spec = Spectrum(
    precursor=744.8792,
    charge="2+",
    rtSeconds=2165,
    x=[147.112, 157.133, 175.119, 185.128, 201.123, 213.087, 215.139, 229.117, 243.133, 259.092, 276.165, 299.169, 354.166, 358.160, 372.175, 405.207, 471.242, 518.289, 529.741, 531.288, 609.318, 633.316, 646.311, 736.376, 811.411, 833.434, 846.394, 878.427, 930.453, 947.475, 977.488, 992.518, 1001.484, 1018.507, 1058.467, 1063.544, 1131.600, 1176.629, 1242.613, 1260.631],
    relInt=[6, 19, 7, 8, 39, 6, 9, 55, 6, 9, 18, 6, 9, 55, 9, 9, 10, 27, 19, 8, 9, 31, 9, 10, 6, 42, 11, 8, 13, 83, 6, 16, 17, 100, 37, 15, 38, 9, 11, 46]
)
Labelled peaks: {"y1 +R": 175.119, "y2 +T": 276.165, "y3 +E": 405.207, "y4 +L": 518.289, "y5 +D": 633.316, "y7 +SL": 833.434, "y8 +N": 947.475, "y9 +A": 1018.507, "y10 +L": 1131.600, "y11 +E": 1260.631, "b2 +VE": 229.117, "b3 +E": 358.160, "b4 +L": 471.242, "y8-NH3": 930.453, "y9-NH3": 1001.484, "y11-H2O": 1242.613, "a2": 201.123, "internal LA-CO": 157.133, "internal LA": 185.128, "internal EL-CO": 215.139, "internal EL": 243.133, "internal EE": 259.092, "internal LAN": 299.169, "internal EEL-H2O": 354.166, "internal EEL": 372.175}
Ranking:
#1 VEELANSLDLETR (0.99)
Modified residues: none
Monoisotopic mass: 1487.7468 Da
Error: -1.9 ppm
Intensity explained: 79%
Backbone bonds with an ion: 10 of 12
Neutral mass: 1487.744 Da

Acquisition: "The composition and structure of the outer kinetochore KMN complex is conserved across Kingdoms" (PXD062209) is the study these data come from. The sample analysed here came from Arabidopsis thaliana. Sample conditions: material: cell suspension culture; extract: GSrhino affinity purification, on-bead digest. The peptides come from proteins digested with trypsin. Spectrometer: Q Exactive.